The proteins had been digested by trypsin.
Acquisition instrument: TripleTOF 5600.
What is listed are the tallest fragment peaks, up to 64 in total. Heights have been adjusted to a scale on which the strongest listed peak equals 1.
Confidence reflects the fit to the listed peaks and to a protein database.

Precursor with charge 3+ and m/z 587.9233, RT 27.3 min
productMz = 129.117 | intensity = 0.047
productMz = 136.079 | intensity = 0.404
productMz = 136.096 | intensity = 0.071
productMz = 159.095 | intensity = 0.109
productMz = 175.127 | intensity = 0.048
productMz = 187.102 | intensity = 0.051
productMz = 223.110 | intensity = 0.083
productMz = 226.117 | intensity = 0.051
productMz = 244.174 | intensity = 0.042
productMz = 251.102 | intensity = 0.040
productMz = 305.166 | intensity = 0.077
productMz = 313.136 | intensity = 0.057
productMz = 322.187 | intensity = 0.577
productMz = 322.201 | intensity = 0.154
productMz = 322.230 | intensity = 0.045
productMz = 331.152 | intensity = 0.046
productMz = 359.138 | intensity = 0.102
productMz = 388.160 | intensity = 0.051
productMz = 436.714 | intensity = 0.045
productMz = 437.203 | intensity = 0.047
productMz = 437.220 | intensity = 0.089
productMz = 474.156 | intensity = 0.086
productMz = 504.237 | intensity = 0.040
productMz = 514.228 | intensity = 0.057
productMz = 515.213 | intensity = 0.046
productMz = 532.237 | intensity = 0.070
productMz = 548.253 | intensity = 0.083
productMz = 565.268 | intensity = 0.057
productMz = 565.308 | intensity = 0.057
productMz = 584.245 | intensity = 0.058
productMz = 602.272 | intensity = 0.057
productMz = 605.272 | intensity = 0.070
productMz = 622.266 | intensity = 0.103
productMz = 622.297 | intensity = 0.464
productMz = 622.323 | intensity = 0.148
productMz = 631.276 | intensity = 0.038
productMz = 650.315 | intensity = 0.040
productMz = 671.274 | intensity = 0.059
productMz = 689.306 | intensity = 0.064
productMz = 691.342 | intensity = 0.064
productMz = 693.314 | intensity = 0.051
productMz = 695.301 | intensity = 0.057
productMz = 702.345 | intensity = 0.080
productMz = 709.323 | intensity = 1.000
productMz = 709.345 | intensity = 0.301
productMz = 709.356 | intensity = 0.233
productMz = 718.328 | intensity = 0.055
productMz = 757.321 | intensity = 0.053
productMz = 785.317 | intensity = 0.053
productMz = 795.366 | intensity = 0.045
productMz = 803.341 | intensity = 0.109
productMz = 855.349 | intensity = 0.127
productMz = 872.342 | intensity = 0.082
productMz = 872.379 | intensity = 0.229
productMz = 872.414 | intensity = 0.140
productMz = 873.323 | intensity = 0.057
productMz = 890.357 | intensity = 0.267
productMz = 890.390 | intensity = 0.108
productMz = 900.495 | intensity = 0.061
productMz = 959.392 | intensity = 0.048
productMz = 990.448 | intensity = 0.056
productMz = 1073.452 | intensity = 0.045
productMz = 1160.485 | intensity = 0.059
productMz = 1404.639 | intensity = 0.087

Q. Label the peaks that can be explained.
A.
| m/z | ion |
|---|---|
| 129.12 | immonium R |
| 223.11 | int(SY-CO) |
| 251.10 | int(SY) |
| 305.17 | y2-NH3 |
| 322.19 | y2 |
| 331.15 | a3 |
| 359.14 | b3 |
| 436.71 | y7²⁺ |
| 437.22 | y3 |
| 474.16 | b4 |
| 548.25 | y4-NH3 |
| 565.27 | y4 |
| 584.25 | b5-H2O |
| 602.27 | b5 |
| 605.27 | y5-NH3 |
| 622.30 | y5 |
| 671.27 | b6-H2O |
| 689.31 | b6 |
| 691.34 | y6-H2O |
| 693.31 | y12-H2O²⁺ |
| 709.32 | y6 |
| 785.32 | b7-H2O |
| 795.37 | y13²⁺ |
| 803.34 | b7 |
| 855.35 | y7-NH3 |
| 872.34 | b8-H2O |
| 872.38 | y7 |
| 873.32 | b8-NH3 |
| 890.36 | b8 |
| 959.39 | y8 |
| 1073.45 | y9 |
| 1160.49 | y10 |

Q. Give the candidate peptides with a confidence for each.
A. DGWDKSNSYSGQDFR
Reliability: near certain
Other possibilities: none